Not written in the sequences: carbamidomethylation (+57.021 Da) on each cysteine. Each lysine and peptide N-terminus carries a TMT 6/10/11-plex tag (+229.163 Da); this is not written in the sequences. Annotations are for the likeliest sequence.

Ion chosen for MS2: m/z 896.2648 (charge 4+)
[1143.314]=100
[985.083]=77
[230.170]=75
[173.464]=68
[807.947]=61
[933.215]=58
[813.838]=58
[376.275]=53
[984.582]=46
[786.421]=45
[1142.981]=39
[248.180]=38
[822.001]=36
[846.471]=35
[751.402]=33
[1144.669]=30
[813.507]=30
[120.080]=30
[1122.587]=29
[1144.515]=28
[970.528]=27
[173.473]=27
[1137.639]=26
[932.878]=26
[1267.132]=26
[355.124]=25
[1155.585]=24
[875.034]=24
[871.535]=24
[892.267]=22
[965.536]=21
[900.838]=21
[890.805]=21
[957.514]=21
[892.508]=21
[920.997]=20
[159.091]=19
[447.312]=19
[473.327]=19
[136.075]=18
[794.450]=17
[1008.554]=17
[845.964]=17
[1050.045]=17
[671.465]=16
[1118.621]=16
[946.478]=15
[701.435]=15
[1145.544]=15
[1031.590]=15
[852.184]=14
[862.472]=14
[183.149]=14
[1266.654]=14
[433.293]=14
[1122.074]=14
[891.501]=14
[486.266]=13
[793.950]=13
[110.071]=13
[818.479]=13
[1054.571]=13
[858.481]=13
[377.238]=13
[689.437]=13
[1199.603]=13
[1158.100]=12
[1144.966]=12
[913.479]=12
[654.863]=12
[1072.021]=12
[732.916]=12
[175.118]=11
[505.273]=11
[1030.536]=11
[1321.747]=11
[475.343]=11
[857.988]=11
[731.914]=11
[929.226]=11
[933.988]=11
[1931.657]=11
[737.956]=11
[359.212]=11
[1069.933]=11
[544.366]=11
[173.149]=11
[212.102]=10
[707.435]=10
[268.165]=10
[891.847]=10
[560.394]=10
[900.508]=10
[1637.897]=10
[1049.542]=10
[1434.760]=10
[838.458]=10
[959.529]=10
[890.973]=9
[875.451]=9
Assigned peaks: y1 +K (376.275), y2 +A (447.312), y3 +I (560.394), y4 +E (689.437), y5 +E (818.479), y8^2+ +WLK (737.956), y10^2+ +PA (822.001), y11^2+ +V (871.535), y13^2+ +PE (984.582), y15^3+ +KL (813.507), y18^3+ +GWD (932.878), b1 +E (359.212), b5 (786.421), b9^2+ (751.402), b10^2+ +L (807.947), b12^2+ +PE (920.997), b13^2+ +V (970.528), b15^2+ +PA (1054.571), int VPA (268.165), imm W (159.091), cleaved tag (230.170), y15^3+ isotope (813.838), y18^3+ isotope (933.215), y13^2+ isotope (985.083)
Proposed peptides: {"EQALDGWDKLPEVPAWLKEEIAK": "99%"}
Molecular formula: C155[13C]16H269N33[15N]4O45
Calculated monoisotopic mass: 3581.0316 Da
Precursor error: -0.4 ppm
Protein match: DUF2264 domain-containing protein (CTHT_0028140, G0S7H3)
Residues: 652-674
Protein's organism: Chaetomium thermophilum
Stretches of unproven order: Q2-D5, G6-D8, P11-E12, P14-A15, W16-K18

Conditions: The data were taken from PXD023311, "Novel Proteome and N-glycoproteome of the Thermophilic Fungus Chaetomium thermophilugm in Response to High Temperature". This sample is of Thermochaetoides thermophila origin. Experimental condition: strain: CGMCC 3.17990; material: mycelium; medium: CCM medium; time: 3 days growth; temperature: 30, 50 and 55 °C mixed in one TMT set; fraction: 7. Protease for the digest: trypsin. Acquisition details: instrument Q Exactive Plus, fragmentation HCD.